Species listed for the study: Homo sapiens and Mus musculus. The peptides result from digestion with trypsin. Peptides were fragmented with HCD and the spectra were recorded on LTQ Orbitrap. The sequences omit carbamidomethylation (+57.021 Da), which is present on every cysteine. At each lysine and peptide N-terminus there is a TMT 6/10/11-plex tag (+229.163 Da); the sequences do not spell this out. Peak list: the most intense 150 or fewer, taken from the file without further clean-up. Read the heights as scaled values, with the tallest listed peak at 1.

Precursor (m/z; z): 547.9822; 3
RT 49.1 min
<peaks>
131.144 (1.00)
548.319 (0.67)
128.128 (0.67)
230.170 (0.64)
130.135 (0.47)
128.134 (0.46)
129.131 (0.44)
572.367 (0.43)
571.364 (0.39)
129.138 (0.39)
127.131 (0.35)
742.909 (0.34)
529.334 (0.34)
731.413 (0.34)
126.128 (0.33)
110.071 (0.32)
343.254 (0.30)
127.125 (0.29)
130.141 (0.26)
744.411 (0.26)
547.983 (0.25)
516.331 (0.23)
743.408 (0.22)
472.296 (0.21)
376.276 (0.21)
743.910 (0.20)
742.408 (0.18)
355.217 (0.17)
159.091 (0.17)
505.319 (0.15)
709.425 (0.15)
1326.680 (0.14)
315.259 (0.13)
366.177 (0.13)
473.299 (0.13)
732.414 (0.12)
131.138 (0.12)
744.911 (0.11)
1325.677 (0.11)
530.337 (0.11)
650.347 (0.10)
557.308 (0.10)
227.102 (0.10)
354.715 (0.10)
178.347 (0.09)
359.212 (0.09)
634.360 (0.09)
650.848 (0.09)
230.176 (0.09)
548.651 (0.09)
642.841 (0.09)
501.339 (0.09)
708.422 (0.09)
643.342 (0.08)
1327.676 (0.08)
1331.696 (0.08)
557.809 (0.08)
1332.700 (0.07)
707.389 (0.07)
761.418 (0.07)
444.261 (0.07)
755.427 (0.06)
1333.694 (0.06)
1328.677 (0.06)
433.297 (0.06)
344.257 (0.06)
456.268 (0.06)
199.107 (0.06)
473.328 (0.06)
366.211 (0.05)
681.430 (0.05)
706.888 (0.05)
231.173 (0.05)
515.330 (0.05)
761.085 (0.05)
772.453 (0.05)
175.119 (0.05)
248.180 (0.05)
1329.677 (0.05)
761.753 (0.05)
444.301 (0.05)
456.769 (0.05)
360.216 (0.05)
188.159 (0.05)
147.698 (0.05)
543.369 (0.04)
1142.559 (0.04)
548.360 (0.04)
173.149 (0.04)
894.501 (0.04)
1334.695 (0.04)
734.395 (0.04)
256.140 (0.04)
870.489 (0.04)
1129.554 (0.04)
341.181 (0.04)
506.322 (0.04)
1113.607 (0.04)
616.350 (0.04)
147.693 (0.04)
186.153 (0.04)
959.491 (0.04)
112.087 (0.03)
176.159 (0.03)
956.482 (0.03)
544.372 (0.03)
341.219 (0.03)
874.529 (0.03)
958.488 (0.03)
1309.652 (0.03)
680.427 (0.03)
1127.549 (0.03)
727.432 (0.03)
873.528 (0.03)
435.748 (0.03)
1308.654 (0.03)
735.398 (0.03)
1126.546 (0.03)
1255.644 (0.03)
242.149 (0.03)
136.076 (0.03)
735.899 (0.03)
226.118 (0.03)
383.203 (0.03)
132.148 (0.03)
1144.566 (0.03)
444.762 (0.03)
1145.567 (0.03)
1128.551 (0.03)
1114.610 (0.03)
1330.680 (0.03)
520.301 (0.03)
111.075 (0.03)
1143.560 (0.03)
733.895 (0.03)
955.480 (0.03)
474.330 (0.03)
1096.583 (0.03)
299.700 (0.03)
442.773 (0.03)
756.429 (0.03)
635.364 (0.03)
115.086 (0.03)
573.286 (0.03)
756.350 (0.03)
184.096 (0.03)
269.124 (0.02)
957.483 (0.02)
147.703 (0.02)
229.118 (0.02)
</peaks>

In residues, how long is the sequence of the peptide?
9 residues long.

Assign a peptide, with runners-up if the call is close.
LWPERPEEK
Certainty: secure

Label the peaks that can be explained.
112.087  imm R-NH3
126.128  reporter ion
127.125  reporter ion
127.131  reporter ion
128.128  reporter ion
128.134  reporter ion
129.131  reporter ion
129.138  reporter ion
130.135  reporter ion
130.141  reporter ion
131.138  reporter ion
131.144  reporter ion
132.148  reporter ion iso1
159.091  imm W
230.170  tag ion
231.173  tag ion iso1
315.259  a1
343.254  b1
344.257  b1 iso1
366.211  y4 2+
376.276  y1
383.203  internal-PER
435.748  y5-NH3 2+
444.261  y5 2+
444.762  y5 2+ iso1
456.268  b5 2+
456.769  b5 2+ iso1
501.339  a2
505.319  y2
506.322  y2 iso1
529.334  b2
530.337  b2 iso1
547.983  precursor 3+
557.308  y7 2+
557.809  y7 2+ iso1
616.350  y3-H2O
634.360  y3
635.364  y3 iso1
650.347  y8 2+
650.848  y8 2+ iso1
727.432  a4
731.413  y4
732.414  y4 iso1
755.427  b4
756.429  b4 iso1
870.489  y5-NH3
894.501  b5-NH3
1096.583  y7-NH3
1113.607  y7
1114.610  y7 iso1

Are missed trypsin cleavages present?
Missed cleavages: none.